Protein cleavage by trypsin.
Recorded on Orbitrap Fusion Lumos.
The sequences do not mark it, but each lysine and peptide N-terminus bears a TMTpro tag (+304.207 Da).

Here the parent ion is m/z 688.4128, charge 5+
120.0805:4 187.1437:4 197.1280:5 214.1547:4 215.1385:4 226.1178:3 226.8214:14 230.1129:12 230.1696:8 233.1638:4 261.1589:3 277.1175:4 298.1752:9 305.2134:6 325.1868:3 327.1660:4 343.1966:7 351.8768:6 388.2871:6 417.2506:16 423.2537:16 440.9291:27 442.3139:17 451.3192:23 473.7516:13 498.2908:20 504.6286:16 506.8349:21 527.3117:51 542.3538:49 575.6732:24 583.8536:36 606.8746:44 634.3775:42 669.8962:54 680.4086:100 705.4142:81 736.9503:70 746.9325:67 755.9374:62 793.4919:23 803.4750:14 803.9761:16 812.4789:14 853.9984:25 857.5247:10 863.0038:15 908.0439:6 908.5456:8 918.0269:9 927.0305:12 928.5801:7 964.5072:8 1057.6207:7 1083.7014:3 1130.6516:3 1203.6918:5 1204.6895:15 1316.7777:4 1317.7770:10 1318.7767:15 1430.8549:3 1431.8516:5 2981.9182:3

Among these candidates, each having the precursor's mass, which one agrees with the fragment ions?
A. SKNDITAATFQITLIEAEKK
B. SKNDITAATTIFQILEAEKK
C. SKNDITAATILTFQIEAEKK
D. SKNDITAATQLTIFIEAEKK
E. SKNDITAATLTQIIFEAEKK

Answer: E
Matches among the b and y ions: 12 for A, 14 for B, 14 for C, 15 for D and 20 for E.

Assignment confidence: almost certain, 99%
Fragment annotation:
680.4086  y6^2+
705.4142  b8^2+
736.9503  y7^2+
746.9325  b9-H2O^2+
755.9374  b9^2+
669.8962  b7^2+
527.3117  b4^2+
542.3538  y4^2+
606.8746  y5^2+
634.3775  b6^2+
583.8536  b5^2+
853.9984  b11-H2O^2+
451.3192  y1
793.4919  y8^2+
506.8349  y3^2+
442.3139  y2^2+
803.9761  b10-H2O^2+ isotope
863.0038  b11^2+
1204.6895  b17-H2O^2+
803.4750  b10-H2O^2+
812.4789  b10^2+
927.0305  b12^2+
230.1129  int. TQ
857.5247  y9^2+
918.0269  b12-H2O^2+
908.5456  y10^2+ isotope
343.1966  int. LTQ
908.0439  y10^2+
305.2134  intact tag
197.1280  int. IT-H2O
215.1385  int. IT
233.1638  int. IF-CO
187.1437  int. IT-CO
277.1175  int. FE
120.0805  Imm-F
261.1589  int. IF
325.1868  int. LTQ-H2O
1083.7014  y4